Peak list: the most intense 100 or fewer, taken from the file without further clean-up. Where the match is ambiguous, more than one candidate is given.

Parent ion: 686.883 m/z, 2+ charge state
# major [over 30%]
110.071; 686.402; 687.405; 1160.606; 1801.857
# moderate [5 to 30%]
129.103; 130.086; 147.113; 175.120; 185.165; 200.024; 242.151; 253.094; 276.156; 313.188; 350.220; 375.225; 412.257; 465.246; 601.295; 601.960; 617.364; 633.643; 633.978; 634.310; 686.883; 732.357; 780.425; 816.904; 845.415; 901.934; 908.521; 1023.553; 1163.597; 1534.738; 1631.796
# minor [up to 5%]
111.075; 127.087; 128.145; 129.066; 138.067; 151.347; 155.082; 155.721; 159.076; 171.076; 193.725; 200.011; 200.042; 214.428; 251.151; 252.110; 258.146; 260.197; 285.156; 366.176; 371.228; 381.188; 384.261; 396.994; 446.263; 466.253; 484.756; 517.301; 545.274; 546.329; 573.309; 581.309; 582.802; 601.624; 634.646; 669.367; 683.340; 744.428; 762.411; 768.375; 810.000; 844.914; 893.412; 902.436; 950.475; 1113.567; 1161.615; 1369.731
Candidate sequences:
1) VLHDKYAGTQIK - 0.95
Mods: none
Theoretical neutral mass: 1371.7510 Da
Backbone bonds with an ion: 8 of 11
Neutral mass: 1371.751 Da
Stretches of unproven order: V1-L2, G8-Q10
Assigned peaks: 1160.606 y10, 110.071 Imm-H, 1023.553 y9, 129.103 y1-H2O, 686.883 precursor++, 908.521 y8, 780.425 y7, 147.113 y1, 350.220 b3, 185.165 a2, 617.364 y6, 130.086 y1-NH3, 465.246 b4, 1161.615 y10 isotope, 260.197 y2, 1113.567 b10, 546.329 y5, 371.228 y3-NH3, 762.411 y7-H2O, 366.176 LHD internal, 381.188 HDK internal, 466.253 b4 isotope, 111.075 Imm-H isotope

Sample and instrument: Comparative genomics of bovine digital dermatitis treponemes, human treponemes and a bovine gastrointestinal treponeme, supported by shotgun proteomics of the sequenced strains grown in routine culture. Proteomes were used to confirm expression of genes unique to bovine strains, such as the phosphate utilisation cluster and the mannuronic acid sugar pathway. Recorded for this sample: organism: Treponema phagedenis; material: cell pellet. Proteins were cut into peptides with trypsin. Note that the instrument was Q Exactive.